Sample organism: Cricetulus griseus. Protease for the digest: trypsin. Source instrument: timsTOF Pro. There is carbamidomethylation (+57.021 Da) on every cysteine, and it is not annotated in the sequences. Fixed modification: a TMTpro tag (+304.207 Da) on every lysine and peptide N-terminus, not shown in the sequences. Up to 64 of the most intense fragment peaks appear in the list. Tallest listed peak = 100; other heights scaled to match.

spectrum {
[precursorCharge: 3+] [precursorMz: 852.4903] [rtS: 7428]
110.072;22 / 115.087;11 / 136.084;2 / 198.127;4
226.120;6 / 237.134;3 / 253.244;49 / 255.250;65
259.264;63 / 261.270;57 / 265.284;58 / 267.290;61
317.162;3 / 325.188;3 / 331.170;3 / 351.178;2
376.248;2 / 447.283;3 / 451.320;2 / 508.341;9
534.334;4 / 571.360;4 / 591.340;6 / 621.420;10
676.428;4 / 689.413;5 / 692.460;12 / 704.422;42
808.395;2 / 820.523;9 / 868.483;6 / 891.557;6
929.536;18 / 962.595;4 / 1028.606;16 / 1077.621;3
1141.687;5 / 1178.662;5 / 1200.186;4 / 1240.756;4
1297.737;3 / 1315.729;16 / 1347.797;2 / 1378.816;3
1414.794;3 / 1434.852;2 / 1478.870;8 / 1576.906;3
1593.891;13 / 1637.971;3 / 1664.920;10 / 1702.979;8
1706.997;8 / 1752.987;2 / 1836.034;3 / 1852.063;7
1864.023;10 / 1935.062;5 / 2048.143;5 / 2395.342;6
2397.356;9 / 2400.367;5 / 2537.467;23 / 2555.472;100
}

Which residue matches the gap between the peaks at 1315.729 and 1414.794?
The gap comes to 99.065. The residue that fits is valine (V), residue mass 99.068.

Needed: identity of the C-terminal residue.
K (lysine).

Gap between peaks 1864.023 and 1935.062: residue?
gap=71.039; residue=alanine (A); residue mass=71.037

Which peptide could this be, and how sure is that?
{"AASGLPQVLVHTDAAQALGK": 0.90}

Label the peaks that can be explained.
451.32 y1; 508.34 y2; 621.42 y3; 692.46 y4; 820.52 y5; 891.56 y6; 962.60 y7; 1077.62 y8; 1178.66 y9; 1315.73 y10; 1414.79 y11; 1852.06 y15; 376.25 b1; 447.28 b2; 591.34 b4; 704.42 b5; 929.54 b7; 1028.61 b8; 1141.69 b9; 1240.76 b10; 689.41 b11++; 1478.87 b12; 1593.89 b13; 1664.92 b14; 868.48 b15++; 1864.02 b16; 1935.06 b17; 2048.14 b18; 676.43 a5; 1836.03 a16; 2555.47 p; 325.19 int. PQV; 110.07 H immonium